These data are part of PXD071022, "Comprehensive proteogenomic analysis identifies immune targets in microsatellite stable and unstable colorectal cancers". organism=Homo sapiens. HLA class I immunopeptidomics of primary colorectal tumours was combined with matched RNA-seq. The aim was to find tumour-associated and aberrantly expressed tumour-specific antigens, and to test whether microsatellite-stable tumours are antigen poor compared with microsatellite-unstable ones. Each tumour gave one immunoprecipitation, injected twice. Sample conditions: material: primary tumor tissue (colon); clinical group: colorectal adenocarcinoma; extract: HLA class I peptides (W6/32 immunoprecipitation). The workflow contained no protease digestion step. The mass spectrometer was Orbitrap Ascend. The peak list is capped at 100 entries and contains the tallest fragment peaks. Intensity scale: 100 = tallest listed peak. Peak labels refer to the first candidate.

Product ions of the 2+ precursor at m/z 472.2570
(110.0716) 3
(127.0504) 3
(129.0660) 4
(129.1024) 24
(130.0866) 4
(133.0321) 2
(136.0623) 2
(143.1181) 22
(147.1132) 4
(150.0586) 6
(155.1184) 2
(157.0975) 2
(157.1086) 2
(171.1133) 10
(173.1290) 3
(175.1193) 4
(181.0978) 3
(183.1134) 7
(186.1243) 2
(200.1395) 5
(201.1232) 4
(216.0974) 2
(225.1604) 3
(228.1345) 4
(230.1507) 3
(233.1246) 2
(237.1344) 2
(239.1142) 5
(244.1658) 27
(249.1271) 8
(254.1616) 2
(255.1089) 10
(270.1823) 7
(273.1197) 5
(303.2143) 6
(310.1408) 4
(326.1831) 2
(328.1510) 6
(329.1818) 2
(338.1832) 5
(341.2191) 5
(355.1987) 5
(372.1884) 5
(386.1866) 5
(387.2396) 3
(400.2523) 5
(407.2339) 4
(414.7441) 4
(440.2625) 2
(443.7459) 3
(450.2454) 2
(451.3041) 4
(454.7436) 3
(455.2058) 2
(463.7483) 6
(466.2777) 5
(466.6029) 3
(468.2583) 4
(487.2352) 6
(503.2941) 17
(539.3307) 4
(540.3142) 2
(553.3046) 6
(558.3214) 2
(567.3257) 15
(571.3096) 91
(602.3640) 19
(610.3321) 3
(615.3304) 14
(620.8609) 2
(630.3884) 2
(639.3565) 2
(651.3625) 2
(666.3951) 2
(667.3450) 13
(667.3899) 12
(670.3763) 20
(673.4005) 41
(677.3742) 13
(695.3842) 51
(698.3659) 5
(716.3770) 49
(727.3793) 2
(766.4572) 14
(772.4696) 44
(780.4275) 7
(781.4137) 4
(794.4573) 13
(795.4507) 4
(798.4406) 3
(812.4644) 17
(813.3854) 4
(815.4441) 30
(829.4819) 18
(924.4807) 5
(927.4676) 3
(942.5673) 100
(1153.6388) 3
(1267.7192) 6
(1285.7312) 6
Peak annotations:
  150.0586 y1 +M
  249.1271 y2 +V
  386.1866 y3 +H
  487.2352 y4 +T
  615.3304 y5 +K
  716.3770 y6 +T
  815.4441 y7 +V
  443.7459 y8 2+ +A
  129.0660 b2 +GA
  228.1345 b3 +V
  329.1818 b4 +T
  558.3214 b6 +KT
  695.3842 b7 +H
  794.4573 b8 +V
  698.3659 y6-H2O
  540.3142 b6-H2O
  677.3742 b7-H2O
  200.1395 a3
  667.3899 a7
  766.4572 a8
  338.1832 internal THV
  466.2777 internal KTHV
  468.2583 internal TKTH
  110.0716 imm H
First choice: GAVTKTHVM 99%
Formula: C40H70N12O12S
Error: +4.0 ppm
Bonds covered: 8 of 8
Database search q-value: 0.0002
Measured neutral mass: 942.499 Da
Order not shown by the fragments: none